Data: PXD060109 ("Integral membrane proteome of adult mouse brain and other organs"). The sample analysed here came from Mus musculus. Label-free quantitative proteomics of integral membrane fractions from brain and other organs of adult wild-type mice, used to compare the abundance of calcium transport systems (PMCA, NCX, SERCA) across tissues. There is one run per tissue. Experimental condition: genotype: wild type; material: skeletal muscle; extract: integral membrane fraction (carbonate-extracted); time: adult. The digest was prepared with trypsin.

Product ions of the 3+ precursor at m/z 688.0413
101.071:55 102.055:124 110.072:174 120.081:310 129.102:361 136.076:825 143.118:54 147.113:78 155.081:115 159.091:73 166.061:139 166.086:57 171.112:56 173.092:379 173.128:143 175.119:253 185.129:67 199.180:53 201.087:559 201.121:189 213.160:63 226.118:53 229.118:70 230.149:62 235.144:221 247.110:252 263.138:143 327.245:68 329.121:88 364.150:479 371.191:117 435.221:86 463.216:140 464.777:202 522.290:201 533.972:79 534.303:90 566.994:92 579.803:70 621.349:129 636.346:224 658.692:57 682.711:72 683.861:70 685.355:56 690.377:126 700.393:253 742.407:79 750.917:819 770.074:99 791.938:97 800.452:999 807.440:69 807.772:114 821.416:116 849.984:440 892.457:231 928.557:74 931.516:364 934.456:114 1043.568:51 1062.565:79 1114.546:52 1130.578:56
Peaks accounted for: 800.452 (y13^2), 136.076 (immonium Y), 750.917 (y12^2), 201.087 (b2), 364.150 (b3), 849.984 (y14^2), 173.092 (a2), 931.516 (y15^2), 175.119 (y1), 700.393 (y11^2), 636.346 (y10^2), 235.144 (int. YV-CO), 464.777 (y7^2), 522.290 (y8^2), 201.121 (int. VT), 173.128 (int. VT-CO), 263.138 (int. YV), 463.216 (b4), 621.349 (y15^3), 102.055 (immonium E), 791.938 (y13-NH3^2), 566.994 (y14^3), 435.221 (a4), 742.407 (y12-NH3^2), 159.091 (immonium W), 229.118 (int. LD), 579.803 (y9^2), 230.149 (int. TK), 685.355 (y5-NH3), 1043.568 (y8)
Sequences that fit: {"AEYVVTKLDDLINWARR": "99%"}
Modifications: none
Elemental formula: C93H148N26O27
Intensity explained: 68%
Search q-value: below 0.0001
Organism: Mus musculus
Order not fixed by the main ion series: A1-E2, L11-R16